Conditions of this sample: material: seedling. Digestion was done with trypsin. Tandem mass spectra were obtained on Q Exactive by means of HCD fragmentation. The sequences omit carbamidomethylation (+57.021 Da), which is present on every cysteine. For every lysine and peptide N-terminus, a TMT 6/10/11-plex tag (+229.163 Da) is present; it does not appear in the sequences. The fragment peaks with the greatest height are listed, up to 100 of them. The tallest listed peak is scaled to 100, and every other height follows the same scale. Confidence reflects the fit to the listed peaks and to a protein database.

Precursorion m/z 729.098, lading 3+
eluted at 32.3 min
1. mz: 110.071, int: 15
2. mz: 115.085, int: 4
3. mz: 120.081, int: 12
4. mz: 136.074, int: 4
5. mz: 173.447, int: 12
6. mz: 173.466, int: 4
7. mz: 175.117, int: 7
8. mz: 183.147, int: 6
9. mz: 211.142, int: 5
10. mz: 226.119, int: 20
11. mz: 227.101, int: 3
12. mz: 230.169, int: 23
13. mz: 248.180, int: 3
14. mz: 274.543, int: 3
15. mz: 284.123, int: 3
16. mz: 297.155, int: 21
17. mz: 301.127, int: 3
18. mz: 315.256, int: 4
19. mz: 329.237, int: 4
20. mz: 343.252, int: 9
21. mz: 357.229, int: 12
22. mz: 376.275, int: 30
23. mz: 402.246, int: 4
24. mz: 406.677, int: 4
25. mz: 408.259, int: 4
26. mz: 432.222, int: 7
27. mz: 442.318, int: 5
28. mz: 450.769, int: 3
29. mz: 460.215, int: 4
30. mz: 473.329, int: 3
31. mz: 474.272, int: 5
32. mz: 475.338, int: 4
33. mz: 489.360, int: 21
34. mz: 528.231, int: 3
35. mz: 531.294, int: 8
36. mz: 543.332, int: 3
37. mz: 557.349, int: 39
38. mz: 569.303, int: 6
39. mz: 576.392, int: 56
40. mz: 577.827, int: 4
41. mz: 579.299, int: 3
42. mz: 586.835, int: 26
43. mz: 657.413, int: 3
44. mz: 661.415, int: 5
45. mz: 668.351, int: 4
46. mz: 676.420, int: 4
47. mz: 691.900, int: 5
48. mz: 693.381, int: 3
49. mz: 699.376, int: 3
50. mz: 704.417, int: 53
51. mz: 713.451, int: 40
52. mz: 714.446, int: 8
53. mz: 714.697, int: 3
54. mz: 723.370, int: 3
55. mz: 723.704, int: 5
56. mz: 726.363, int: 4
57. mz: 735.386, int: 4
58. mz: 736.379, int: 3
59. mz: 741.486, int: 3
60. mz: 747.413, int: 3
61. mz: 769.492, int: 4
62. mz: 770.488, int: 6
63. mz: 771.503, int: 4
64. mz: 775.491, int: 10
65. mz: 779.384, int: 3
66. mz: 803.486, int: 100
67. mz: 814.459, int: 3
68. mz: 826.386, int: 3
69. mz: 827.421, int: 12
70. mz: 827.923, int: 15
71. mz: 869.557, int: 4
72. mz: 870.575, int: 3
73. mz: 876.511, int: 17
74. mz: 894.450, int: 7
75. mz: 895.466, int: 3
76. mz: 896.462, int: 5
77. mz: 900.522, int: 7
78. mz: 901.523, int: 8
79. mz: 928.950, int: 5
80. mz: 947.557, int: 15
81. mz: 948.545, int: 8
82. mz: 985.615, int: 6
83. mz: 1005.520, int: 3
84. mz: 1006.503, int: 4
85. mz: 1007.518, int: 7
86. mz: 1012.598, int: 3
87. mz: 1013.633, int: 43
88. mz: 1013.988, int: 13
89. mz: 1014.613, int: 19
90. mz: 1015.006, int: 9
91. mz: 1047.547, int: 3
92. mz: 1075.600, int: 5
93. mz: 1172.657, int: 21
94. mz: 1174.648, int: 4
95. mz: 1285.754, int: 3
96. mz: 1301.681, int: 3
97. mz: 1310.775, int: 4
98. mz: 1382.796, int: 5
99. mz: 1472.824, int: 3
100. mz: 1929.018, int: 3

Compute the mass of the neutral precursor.
2184.272 Da [(m/z − 1.00728) × 3].

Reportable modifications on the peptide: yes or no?
Modifications to report: none.

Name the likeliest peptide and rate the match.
{"LVDFVPLPQAYHSIK": "very strong, 99%"}

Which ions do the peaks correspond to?
110.07 (imm(H)), 120.08 (imm(F)), 136.07 (imm(Y)), 183.15 (int(PL-CO)), 211.14 (int(PL)), 226.12 (int(PQ)), 230.17 (cleaved tag), 297.16 (int(PQA)), 301.13 (int(YH)), 315.26 (a1), 343.25 (b1), 357.23 (y4 2+), 376.28 (y1), 442.32 (b2), 460.22 (int(PQAY)), 474.27 (y6 2+), 489.36 (y2), 557.35 (b3), 576.39 (y3), 577.83 (y8-H2O 2+), 586.84 (y8 2+), 676.42 (a4), 691.90 (y10 2+), 704.42 (b4), 713.45 (y4), 775.49 (a5), 803.49 (b5), 876.51 (y5), 947.56 (y6), 1013.63 (b7), 1075.60 (y7), 1172.66 (y8), 1285.75 (y9), 1382.80 (y10), 1472.82 (b11)

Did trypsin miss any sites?
The peptide contains none.

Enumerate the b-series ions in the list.
b1, b2, b3, b4, b5, b7 and b11.

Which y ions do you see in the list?
y1, y2, y3, y4, y5, y6, y7, y8, y9 and y10.